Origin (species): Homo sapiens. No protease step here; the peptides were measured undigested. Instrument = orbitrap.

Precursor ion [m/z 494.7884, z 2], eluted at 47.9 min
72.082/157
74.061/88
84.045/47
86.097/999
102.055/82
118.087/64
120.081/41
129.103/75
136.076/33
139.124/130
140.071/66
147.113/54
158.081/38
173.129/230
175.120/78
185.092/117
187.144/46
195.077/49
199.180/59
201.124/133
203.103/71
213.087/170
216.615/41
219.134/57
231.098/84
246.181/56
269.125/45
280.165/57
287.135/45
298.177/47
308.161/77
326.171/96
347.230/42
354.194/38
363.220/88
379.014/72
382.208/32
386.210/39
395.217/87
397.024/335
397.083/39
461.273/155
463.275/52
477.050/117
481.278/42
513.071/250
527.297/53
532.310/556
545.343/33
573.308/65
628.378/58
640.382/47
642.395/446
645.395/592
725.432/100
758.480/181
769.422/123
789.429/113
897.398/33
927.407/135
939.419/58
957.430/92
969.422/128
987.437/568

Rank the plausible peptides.
ETILANTVK
Probability: 99%

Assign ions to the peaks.
  72.082 imm. V
  74.061 imm. T
  84.045 imm. E-18
  86.097 imm. L/I
  102.055 a1
  129.103 y1-18
  147.113 y1
  173.129 int. TV-28
  201.124 int. TV
  203.103 a2
  213.087 b2-18
  231.098 b2
  246.181 y2
  269.125 int. ANT-18
  287.135 int. ANT
  326.171 b3-18
  347.230 y3
  461.273 y4
  532.310 y5
  645.395 y6
  758.480 y7

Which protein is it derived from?
Zinc finger protein 91 (ZNF91, Q05481), residues 1179 to 1187.